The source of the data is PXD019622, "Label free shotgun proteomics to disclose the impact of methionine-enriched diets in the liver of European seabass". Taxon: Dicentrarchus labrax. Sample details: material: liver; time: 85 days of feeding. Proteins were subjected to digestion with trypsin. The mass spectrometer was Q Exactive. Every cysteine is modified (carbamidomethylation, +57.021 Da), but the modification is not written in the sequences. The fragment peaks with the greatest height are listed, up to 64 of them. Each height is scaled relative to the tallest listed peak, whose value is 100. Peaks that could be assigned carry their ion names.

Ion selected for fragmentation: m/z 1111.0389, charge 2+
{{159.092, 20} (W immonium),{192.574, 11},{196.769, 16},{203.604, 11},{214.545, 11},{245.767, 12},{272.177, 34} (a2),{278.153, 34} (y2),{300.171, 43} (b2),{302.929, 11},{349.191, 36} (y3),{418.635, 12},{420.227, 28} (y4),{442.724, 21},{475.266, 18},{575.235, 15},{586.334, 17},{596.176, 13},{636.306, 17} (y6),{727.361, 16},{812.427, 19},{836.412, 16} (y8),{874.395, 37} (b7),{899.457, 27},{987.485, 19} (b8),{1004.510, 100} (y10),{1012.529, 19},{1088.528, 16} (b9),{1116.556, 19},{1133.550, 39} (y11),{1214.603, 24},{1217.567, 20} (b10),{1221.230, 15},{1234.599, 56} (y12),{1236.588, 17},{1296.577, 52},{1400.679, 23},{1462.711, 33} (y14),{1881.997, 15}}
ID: IWSEDKDITEPASLSEAAMK (99%)
Modified residues: none
Error: +0.6 ppm
Intensity explained: 57%
Backbone bonds with an ion: 11 of 19
From protein: Glutathione S-transferase kappa (LOC127366841, A0A8C4DIA0)
Residues: 127-146
Precursor neutral mass: 2220.063 Da
Stretches of unproven order: I1-W2, S3-K6, P11-A12, S13-L14, S15-E16, M19-K20